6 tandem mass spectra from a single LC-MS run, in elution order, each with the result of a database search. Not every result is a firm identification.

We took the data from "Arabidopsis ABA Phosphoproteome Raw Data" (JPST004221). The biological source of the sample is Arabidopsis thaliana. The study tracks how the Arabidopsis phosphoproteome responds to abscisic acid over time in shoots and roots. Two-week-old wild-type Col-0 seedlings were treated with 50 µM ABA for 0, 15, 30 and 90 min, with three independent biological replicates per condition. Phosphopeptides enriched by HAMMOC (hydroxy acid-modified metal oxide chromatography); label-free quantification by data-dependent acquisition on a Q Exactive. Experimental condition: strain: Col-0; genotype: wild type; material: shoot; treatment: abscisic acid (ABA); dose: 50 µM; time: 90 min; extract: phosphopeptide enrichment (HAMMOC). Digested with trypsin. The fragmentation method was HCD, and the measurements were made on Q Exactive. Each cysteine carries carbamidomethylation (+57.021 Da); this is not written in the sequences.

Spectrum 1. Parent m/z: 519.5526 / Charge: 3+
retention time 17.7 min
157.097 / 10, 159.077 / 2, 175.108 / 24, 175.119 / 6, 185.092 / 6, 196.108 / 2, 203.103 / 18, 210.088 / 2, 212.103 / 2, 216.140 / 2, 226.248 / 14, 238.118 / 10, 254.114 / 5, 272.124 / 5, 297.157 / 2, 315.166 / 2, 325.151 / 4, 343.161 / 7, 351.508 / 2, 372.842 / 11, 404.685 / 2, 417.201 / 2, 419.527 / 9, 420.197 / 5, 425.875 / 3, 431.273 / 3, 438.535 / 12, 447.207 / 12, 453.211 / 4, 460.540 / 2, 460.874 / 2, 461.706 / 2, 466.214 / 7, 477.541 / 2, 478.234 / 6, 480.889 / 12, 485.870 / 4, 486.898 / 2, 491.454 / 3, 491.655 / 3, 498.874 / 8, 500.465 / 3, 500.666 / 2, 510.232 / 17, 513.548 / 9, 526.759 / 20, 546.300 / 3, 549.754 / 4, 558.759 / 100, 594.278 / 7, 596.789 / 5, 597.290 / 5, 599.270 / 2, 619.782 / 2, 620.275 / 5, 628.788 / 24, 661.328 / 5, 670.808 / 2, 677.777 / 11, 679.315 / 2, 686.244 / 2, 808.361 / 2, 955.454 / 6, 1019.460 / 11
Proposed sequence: TTS[Phospho]APPNM[Oxidation]DDQKR [0.99]
Peak assignments:
157.097 / 10 n/a, 159.077 / 2 n/a, 175.108 / 24 a2, 175.119 / 6 y1, 185.092 / 6 b2-H2O, 196.108 / 2 n/a, 203.103 / 18 b2, 210.088 / 2 n/a, 212.103 / 2 internal-PN, 216.140 / 2 y3++, 226.248 / 14 n/a, 238.118 / 10 n/a, 254.114 / 5 n/a, 272.124 / 5 b3-H3PO4, 297.157 / 2 n/a, 315.166 / 2 n/a, 325.151 / 4 n/a, 343.161 / 7 b4-H3PO4, 351.508 / 2 n/a, 372.842 / 11 n/a, 404.685 / 2 y6++, 417.201 / 2 n/a, 419.527 / 9 n/a, 420.197 / 5 n/a, 425.875 / 3 n/a, 431.273 / 3 y3, 438.535 / 12 n/a, 447.207 / 12 n/a, 453.211 / 4 n/a, 460.540 / 2 n/a, 460.874 / 2 n/a, 461.706 / 2 y7++, 466.214 / 7 n/a, 477.541 / 2 n/a, 478.234 / 6 y8-CH4SO++, 480.889 / 12 n/a, 485.870 / 4 y12+++, 486.898 / 2 p-H3PO4+++, 491.454 / 3 n/a, 491.655 / 3 n/a, 498.874 / 8 n/a, 500.465 / 3 n/a, 500.666 / 2 n/a, 510.232 / 17 y8++, 513.548 / 9 p-H2O+++, 526.759 / 20 y9-CH4SO++, 546.300 / 3 y4, 549.754 / 4 y9-H2O++, 558.759 / 100 y9++, 594.278 / 7 y10++, 596.789 / 5 n/a, 597.290 / 5 n/a, 599.270 / 2 n/a, 619.782 / 2 n/a, 620.275 / 5 n/a, 628.788 / 24 y11-H3PO4++, 661.328 / 5 y5, 670.808 / 2 n/a, 677.777 / 11 y11++, 679.315 / 2 y12-H3PO4++, 686.244 / 2 internal-PPNM[Oxidation]DD, 808.361 / 2 y6, 955.454 / 6 y8-CH4SO, 1019.460 / 11 y8

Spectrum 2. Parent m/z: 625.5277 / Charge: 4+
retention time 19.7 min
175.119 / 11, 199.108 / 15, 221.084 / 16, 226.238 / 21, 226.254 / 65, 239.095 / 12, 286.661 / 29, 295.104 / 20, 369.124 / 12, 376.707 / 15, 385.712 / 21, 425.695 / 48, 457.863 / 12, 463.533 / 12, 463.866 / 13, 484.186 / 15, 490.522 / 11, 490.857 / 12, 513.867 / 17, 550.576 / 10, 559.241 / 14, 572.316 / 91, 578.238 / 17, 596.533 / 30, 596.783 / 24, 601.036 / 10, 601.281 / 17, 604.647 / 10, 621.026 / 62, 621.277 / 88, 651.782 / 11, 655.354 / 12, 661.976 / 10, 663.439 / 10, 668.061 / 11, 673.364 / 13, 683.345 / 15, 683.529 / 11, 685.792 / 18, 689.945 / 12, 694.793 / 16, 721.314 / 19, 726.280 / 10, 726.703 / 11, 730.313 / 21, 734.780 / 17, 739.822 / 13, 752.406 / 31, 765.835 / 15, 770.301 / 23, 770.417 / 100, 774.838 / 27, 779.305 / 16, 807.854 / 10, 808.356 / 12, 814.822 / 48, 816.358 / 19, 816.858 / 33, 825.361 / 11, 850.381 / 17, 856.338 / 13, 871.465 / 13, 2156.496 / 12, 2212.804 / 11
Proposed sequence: HSHHHHS[Phospho]SSTPSSAATPTPTAGAR [0.25]; or HSHHHHSSST[Phospho]PSSAATPTPTAGAR [0.15]; or HS[Phospho]HHHHSSSTPSSAATPTPTAGAR [0.15]; or HSHHHHSS[Phospho]STPSSAATPTPTAGAR [0.15]
Localization is not certain.
Peak assignments, taking the likeliest candidate:
175.119 / 11 y1, 199.108 / 15 internal-TP, 221.084 / 16 n/a, 226.238 / 21 n/a, 226.254 / 65 n/a, 239.095 / 12 n/a, 286.661 / 29 y6++, 295.104 / 20 n/a, 369.124 / 12 n/a, 376.707 / 15 y8-H2O++, 385.712 / 21 y8++, 425.695 / 48 n/a, 457.863 / 12 n/a, 463.533 / 12 n/a, 463.866 / 13 n/a, 484.186 / 15 n/a, 490.522 / 11 n/a, 490.857 / 12 n/a, 513.867 / 17 n/a, 550.576 / 10 n/a, 559.241 / 14 b10-H3PO4++, 572.316 / 91 y6, 578.238 / 17 n/a, 596.533 / 30 n/a, 596.783 / 24 n/a, 601.036 / 10 p-H3PO4++++, 601.281 / 17 n/a, 604.647 / 10 n/a, 621.026 / 62 p-H2O++++, 621.277 / 88 p-NH3++++, 651.782 / 11 n/a, 655.354 / 12 y7-H2O, 661.976 / 10 n/a, 663.439 / 10 n/a, 668.061 / 11 n/a, 673.364 / 13 y7, 683.345 / 15 n/a, 683.529 / 11 n/a, 685.792 / 18 n/a, 689.945 / 12 n/a, 694.793 / 16 b13-H3PO4++, 721.314 / 19 n/a, 726.280 / 10 n/a, 726.703 / 11 n/a, 730.313 / 21 b14-H3PO4++, 734.780 / 17 b13-H2O++, 739.822 / 13 n/a, 752.406 / 31 y8-H2O, 765.835 / 15 b15-H3PO4++, 770.301 / 23 b14-H2O++, 770.417 / 100 y8, 774.838 / 27 n/a, 779.305 / 16 b14++, 807.854 / 10 n/a, 808.356 / 12 n/a, 814.822 / 48 b15++, 816.358 / 19 b16-H3PO4++, 816.858 / 33 b16-H3PO4++ M+1, 825.361 / 11 n/a, 850.381 / 17 n/a, 856.338 / 13 b16-H2O++, 871.465 / 13 y9, 2156.496 / 12 n/a, 2212.804 / 11 n/a

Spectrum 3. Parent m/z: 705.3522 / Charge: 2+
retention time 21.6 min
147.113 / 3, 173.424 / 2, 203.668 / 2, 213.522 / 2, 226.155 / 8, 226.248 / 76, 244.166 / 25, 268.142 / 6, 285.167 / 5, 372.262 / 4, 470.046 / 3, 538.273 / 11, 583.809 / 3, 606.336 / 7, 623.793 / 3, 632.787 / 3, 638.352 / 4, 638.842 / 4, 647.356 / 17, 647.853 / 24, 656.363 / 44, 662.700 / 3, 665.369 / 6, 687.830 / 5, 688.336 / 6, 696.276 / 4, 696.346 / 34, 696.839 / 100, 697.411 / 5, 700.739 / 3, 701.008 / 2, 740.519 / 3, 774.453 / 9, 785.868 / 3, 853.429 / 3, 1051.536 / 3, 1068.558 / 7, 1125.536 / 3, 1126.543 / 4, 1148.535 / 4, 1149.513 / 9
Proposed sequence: QRPSS[Phospho]PFASKPK [0.75]; or QRPS[Phospho]SPFASKPK [0.20]
Localization is not certain.
Peak assignments, taking the likeliest candidate:
147.113 / 3 y1, 173.424 / 2 n/a, 203.668 / 2 n/a, 213.522 / 2 n/a, 226.155 / 8 y2-H2O, 226.248 / 76 n/a, 244.166 / 25 y2, 268.142 / 6 b2-NH3, 285.167 / 5 b2, 372.262 / 4 y3, 470.046 / 3 n/a, 538.273 / 11 b5-H3PO4, 583.809 / 3 n/a, 606.336 / 7 n/a, 623.793 / 3 n/a, 632.787 / 3 n/a, 638.352 / 4 n/a, 638.842 / 4 n/a, 647.356 / 17 n/a, 647.853 / 24 n/a, 656.363 / 44 p-H3PO4++, 662.700 / 3 n/a, 665.369 / 6 n/a, 687.830 / 5 n/a, 688.336 / 6 n/a, 696.276 / 4 n/a, 696.346 / 34 p-H2O++, 696.839 / 100 p-NH3++, 697.411 / 5 n/a, 700.739 / 3 n/a, 701.008 / 2 n/a, 740.519 / 3 n/a, 774.453 / 9 y7, 785.868 / 3 n/a, 853.429 / 3 b8-H3PO4, 1051.536 / 3 n/a, 1068.558 / 7 b10-H3PO4, 1125.536 / 3 y10, 1126.543 / 4 y10 M+1, 1148.535 / 4 b10-H2O, 1149.513 / 9 b10-NH3

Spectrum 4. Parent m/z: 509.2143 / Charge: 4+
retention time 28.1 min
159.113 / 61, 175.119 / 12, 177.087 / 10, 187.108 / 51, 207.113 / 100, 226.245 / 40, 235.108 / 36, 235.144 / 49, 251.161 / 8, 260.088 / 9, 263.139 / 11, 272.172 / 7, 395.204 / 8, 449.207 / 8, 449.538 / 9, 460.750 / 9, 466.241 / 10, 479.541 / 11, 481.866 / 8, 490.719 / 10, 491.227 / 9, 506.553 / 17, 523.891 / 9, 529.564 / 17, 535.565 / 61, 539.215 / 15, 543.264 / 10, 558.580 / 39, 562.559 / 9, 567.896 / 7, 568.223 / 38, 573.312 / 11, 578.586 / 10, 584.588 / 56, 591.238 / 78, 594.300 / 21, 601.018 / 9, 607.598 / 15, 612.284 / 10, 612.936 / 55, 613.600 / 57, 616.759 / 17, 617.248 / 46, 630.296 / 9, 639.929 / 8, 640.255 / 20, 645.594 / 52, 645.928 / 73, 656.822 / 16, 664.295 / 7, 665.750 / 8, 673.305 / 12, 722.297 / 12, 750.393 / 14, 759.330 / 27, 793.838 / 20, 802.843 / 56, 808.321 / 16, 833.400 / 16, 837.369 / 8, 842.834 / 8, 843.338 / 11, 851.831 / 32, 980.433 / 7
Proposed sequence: VYSDDERS[Phospho]DHGVQAGYR [0.60]; or VYS[Phospho]DDERSDHGVQAGYR [0.35]
Localization is not certain.
Peak assignments, taking the likeliest candidate:
159.113 / 61 n/a, 175.119 / 12 y1, 177.087 / 10 n/a, 187.108 / 51 n/a, 207.113 / 100 n/a, 226.245 / 40 n/a, 235.108 / 36 n/a, 235.144 / 49 a2, 251.161 / 8 n/a, 260.088 / 9 n/a, 263.139 / 11 b2, 272.172 / 7 n/a, 395.204 / 8 y3, 449.207 / 8 n/a, 449.538 / 9 n/a, 460.750 / 9 n/a, 466.241 / 10 y4, 479.541 / 11 n/a, 481.866 / 8 n/a, 490.719 / 10 n/a, 491.227 / 9 n/a, 506.553 / 17 n/a, 523.891 / 9 y13+++, 529.564 / 17 n/a, 535.565 / 61 n/a, 539.215 / 15 n/a, 543.264 / 10 n/a, 558.580 / 39 n/a, 562.559 / 9 n/a, 567.896 / 7 n/a, 568.223 / 38 n/a, 573.312 / 11 n/a, 578.586 / 10 n/a, 584.588 / 56 n/a, 591.238 / 78 y15+++, 594.300 / 21 y5, 601.018 / 9 n/a, 607.598 / 15 n/a, 612.284 / 10 n/a, 612.936 / 55 n/a, 613.600 / 57 n/a, 616.759 / 17 n/a, 617.248 / 46 n/a, 630.296 / 9 n/a, 639.929 / 8 n/a, 640.255 / 20 n/a, 645.594 / 52 y16+++, 645.928 / 73 y16+++ M+1, 656.822 / 16 n/a, 664.295 / 7 n/a, 665.750 / 8 n/a, 673.305 / 12 n/a, 722.297 / 12 n/a, 750.393 / 14 y7, 759.330 / 27 n/a, 793.838 / 20 n/a, 802.843 / 56 n/a, 808.321 / 16 n/a, 833.400 / 16 n/a, 837.369 / 8 y15-H3PO4++, 842.834 / 8 y14++, 843.338 / 11 y14++ M+1, 851.831 / 32 n/a, 980.433 / 7 n/a

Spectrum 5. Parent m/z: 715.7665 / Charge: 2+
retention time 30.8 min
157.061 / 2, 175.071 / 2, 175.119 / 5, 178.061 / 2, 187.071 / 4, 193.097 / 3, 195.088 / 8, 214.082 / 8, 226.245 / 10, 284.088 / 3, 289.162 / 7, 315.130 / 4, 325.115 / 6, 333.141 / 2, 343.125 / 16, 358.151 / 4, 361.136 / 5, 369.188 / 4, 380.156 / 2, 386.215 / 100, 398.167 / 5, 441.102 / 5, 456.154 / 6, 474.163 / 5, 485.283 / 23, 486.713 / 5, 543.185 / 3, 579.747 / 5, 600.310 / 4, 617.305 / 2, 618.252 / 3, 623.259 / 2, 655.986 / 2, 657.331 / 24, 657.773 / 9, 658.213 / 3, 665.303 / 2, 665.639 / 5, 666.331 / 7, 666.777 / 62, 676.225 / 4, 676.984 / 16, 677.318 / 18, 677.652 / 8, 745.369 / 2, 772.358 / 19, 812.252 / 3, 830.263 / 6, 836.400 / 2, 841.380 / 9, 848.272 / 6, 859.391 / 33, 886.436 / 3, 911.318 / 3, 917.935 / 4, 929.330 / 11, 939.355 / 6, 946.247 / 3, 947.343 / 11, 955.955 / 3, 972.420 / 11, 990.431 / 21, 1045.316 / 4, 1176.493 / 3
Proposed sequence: SS[Phospho]GEMSDGDVPGGR [0.80]; or S[Phospho]SGEMSDGDVPGGR [0.15]
Localization is not certain.
Peak assignments, taking the likeliest candidate:
157.061 / 2 b2-H3PO4, 175.071 / 2 n/a, 175.119 / 5 y1, 178.061 / 2 n/a, 187.071 / 4 internal-GE, 193.097 / 3 n/a, 195.088 / 8 n/a, 214.082 / 8 b3-H3PO4, 226.245 / 10 n/a, 284.088 / 3 n/a, 289.162 / 7 y3, 315.130 / 4 n/a, 325.115 / 6 n/a, 333.141 / 2 n/a, 343.125 / 16 b4-H3PO4, 358.151 / 4 n/a, 361.136 / 5 n/a, 369.188 / 4 y4-NH3, 380.156 / 2 n/a, 386.215 / 100 y4, 398.167 / 5 n/a, 441.102 / 5 b4, 456.154 / 6 n/a, 474.163 / 5 b5-H3PO4, 485.283 / 23 y5, 486.713 / 5 y10-H2O++, 543.185 / 3 n/a, 579.747 / 5 y12-H2O++, 600.310 / 4 y6, 617.305 / 2 n/a, 618.252 / 3 n/a, 623.259 / 2 y13-H3PO4++, 655.986 / 2 n/a, 657.331 / 24 y7, 657.773 / 9 n/a, 658.213 / 3 n/a, 665.303 / 2 n/a, 665.639 / 5 n/a, 666.331 / 7 n/a, 666.777 / 62 p-H3PO4++, 676.225 / 4 b7-H3PO4, 676.984 / 16 n/a, 677.318 / 18 n/a, 677.652 / 8 n/a, 745.369 / 2 n/a, 772.358 / 19 y8, 812.252 / 3 n/a, 830.263 / 6 n/a, 836.400 / 2 n/a, 841.380 / 9 y9-H2O, 848.272 / 6 b9-H3PO4, 859.391 / 33 y9, 886.436 / 3 n/a, 911.318 / 3 n/a, 917.935 / 4 n/a, 929.330 / 11 n/a, 939.355 / 6 n/a, 946.247 / 3 b9, 947.343 / 11 b10-H3PO4, 955.955 / 3 n/a, 972.420 / 11 y10-H2O, 990.431 / 21 y10, 1045.316 / 4 b10, 1176.493 / 3 y12

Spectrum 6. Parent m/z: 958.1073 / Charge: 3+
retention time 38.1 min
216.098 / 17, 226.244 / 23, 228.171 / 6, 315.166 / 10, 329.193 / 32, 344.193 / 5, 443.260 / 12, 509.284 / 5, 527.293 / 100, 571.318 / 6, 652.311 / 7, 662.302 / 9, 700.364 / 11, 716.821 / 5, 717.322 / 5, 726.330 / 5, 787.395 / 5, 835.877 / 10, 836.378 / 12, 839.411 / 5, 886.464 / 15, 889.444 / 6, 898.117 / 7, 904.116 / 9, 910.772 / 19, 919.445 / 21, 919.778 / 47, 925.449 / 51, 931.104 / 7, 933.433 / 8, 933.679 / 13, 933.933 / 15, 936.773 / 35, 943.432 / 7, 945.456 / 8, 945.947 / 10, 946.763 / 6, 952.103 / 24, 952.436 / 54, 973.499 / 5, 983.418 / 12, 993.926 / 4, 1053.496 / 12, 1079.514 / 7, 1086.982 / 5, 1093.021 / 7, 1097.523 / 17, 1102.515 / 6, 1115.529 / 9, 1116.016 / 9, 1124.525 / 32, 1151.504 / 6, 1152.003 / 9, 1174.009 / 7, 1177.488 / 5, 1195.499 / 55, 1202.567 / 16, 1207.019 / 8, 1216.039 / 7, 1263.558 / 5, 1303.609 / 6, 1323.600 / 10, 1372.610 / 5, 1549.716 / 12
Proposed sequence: KSQVQESVSNDTM[Oxidation]VKPDSSTT[Phospho]PTPGR [0.50]; or KSQVQESVSNDTM[Oxidation]VKPDS[Phospho]STTPTPGR [0.20]; or KSQVQESVSNDTM[Oxidation]VKPDSS[Phospho]TTPTPGR [0.15]; or KSQVQESVSNDTM[Oxidation]VKPDSST[Phospho]TPTPGR [0.10]
Localization is not certain.
Peak assignments, taking the likeliest candidate:
216.098 / 17 internal-SQ, 226.244 / 23 n/a, 228.171 / 6 internal-VK, 315.166 / 10 internal-SQV, 329.193 / 32 y3, 344.193 / 5 b3, 443.260 / 12 b4, 509.284 / 5 y5-H2O, 527.293 / 100 y5, 571.318 / 6 b5, 652.311 / 7 b12++, 662.302 / 9 y12++, 700.364 / 11 b6, 716.821 / 5 b13-H2O++, 717.322 / 5 b13-NH3++, 726.330 / 5 n/a, 787.395 / 5 b7, 835.877 / 10 y15++, 836.378 / 12 y15++ M+1, 839.411 / 5 b15++, 886.464 / 15 b8, 889.444 / 6 n/a, 898.117 / 7 n/a, 904.116 / 9 n/a, 910.772 / 19 n/a, 919.445 / 21 n/a, 919.778 / 47 n/a, 925.449 / 51 p-H3PO4+++, 931.104 / 7 n/a, 933.433 / 8 n/a, 933.679 / 13 n/a, 933.933 / 15 n/a, 936.773 / 35 p-CH4SO+++, 943.432 / 7 n/a, 945.456 / 8 b17++, 945.947 / 10 n/a, 946.763 / 6 n/a, 952.103 / 24 p-H2O+++, 952.436 / 54 p-NH3+++, 973.499 / 5 b9, 983.418 / 12 y9, 993.926 / 4 y18++, 1053.496 / 12 n/a, 1079.514 / 7 n/a, 1086.982 / 5 y20++, 1093.021 / 7 n/a, 1097.523 / 17 y11-H3PO4, 1102.515 / 6 y21-H3PO4++, 1115.529 / 9 n/a, 1116.016 / 9 n/a, 1124.525 / 32 b21-H3PO4++, 1151.504 / 6 y21++, 1152.003 / 9 y21++ M+1, 1174.009 / 7 n/a, 1177.488 / 5 y11-H2O, 1195.499 / 55 y11, 1202.567 / 16 b11, 1207.019 / 8 y22-NH3++, 1216.039 / 7 n/a, 1263.558 / 5 b23-H2O++, 1303.609 / 6 b12, 1323.600 / 10 y12, 1372.610 / 5 y25++, 1549.716 / 12 b14